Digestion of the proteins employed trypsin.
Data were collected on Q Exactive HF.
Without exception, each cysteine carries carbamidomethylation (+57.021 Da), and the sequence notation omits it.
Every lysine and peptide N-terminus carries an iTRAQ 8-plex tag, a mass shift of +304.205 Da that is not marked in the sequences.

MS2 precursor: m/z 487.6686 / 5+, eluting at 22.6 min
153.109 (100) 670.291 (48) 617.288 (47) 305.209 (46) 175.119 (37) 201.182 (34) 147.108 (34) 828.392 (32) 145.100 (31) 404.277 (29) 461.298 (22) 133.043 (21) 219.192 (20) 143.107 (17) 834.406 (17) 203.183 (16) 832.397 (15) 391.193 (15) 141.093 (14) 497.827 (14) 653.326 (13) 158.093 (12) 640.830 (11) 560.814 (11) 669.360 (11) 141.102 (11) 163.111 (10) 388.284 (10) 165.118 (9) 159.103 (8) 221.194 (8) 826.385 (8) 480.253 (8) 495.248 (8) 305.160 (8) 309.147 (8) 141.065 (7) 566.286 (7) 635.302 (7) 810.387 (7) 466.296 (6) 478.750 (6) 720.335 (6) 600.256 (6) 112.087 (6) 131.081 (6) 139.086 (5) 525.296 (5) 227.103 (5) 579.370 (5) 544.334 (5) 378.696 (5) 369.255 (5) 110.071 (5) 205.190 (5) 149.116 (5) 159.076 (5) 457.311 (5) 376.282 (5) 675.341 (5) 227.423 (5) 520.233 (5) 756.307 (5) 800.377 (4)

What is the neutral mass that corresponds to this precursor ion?
Computed: 2433.307 Da. Method: (m/z − 1.00728) × 5.

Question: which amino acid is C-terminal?
R = arginine.

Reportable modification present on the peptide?
Modifications to report: none.

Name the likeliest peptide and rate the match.
VGTKCCAKPESER - secure, 99%

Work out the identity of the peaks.
112.087 [immonium R-NH3] | 133.043 [immonium C(cam)] | 158.093 [y_1-NH3] | 175.119 [y_1] | 305.209 [intact tag] | 309.147 [y_5++] | 376.282 [a_1] | 391.193 [y_3] | 404.277 [b_1] | 461.298 [b_2] | 497.827 [b_4++] | 520.233 [y_4] | 525.296 [y_6++] | 544.334 [b_3-H2O] | 560.814 [y_7++] | 600.256 [y_5-NH3] | 617.288 [y_5] | 640.830 [y_8++]

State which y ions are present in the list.
y1, y3, y4, y5, y6, y7 and y8.

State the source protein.
Albumin (B3VHM9), residues 432 to 444 (other genes whose proteins hold it: 2).

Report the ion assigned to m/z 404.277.
The identity of the m/z 404.277 peak is b_1: the first residue (V), charge 1+.